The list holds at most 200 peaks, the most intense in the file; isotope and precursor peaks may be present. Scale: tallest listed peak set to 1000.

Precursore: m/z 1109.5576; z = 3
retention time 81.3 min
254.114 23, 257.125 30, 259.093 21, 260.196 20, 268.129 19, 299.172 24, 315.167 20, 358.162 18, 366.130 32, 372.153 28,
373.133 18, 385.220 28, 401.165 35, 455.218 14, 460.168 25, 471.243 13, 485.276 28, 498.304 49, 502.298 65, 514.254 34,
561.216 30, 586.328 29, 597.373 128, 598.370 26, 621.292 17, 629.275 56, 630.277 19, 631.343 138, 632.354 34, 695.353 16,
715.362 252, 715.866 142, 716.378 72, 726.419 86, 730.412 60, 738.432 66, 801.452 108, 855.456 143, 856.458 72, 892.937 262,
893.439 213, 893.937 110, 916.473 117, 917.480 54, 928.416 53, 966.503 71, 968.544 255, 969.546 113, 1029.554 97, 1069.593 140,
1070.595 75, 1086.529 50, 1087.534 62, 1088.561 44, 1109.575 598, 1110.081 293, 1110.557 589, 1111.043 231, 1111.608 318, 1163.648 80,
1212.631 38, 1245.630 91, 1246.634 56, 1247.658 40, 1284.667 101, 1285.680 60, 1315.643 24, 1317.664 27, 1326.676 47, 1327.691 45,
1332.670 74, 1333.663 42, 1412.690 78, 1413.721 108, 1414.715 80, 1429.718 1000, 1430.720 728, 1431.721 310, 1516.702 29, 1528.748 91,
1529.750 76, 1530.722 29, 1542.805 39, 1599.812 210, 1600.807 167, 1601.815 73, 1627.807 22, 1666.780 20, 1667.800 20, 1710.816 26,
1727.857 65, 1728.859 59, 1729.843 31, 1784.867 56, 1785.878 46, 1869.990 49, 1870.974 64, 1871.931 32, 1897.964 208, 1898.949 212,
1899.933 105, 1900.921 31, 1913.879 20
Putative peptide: REVLVEEITSQEDAQGLPSSELDAVENQLK
Confidence: 99%
Modified residues: none
Chemical formula: C140H232N38O55
Calculated mass: 3325.6525 Da
Error: -0.5 ppm
Species: Mus musculus
Stretches of unproven order: R1-V3, S10-Q11, A14-Q15, S20-E21, N27-Q28, L29-K30
Peaks accounted for:
* 257.125 = int(AQG)
* 259.093 = int(EE)
* 260.196 = y2
* 299.172 = int(QGL)
* 358.162 = int(VEE)
* 372.153 = int(ENQ)
* 373.133 = int(QED)
* 385.220 = b3
* 401.165 = int(PSSE)
* 460.168 = int(SQED)
* 471.243 = int(LVEE)
* 485.276 = y4-NH3
* 498.304 = b4
* 502.298 = y4
* 514.254 = int(PSSEL)
* 597.373 = b5
* 629.275 = int(PSSELD)
* 630.277 = int(PSSELD) M+1
* 631.343 = y5
* 715.362 = y13++
* 715.866 = y13++ M+1
* 726.419 = b6
* 730.412 = y6
* 801.452 = y7
* 855.456 = b7
* 856.458 = b7 M+1
* 892.937 = b16++
* 893.439 = b16++ M+1
* 893.937 = b16++ M+2
* 916.473 = y8
* 917.480 = y8 M+1
* 968.544 = b8
* 969.546 = b8 M+1
* 1029.554 = y9
* 1069.593 = b9
* 1070.595 = b9 M+1
* 1245.630 = y11
* 1246.634 = y11 M+1
* 1284.667 = b11
* 1285.680 = b11 M+1
* 1315.643 = y12-NH3
* 1332.670 = y12
* 1333.663 = y12 M+1
* 1412.690 = y13-NH3
* 1413.721 = b12
* 1414.715 = b12 M+1
* 1429.718 = y13
* 1430.720 = y13 M+1
* 1431.721 = y13 M+2
* 1528.748 = b13
* 1529.750 = b13 M+1
* 1542.805 = y14
* 1710.816 = b15-NH3
* 1727.857 = b15
* 1728.859 = b15 M+1
* 1784.867 = b16
* 1785.878 = b16 M+1
* 1897.964 = b17

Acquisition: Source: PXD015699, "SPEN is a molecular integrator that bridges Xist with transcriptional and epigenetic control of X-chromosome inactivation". organism=Mus musculus. Recorded for this sample: material: nuclear extract; extract: GFP-trap immunoprecipitate. enzyme=trypsin. Measured on Q Exactive HF-X (HCD).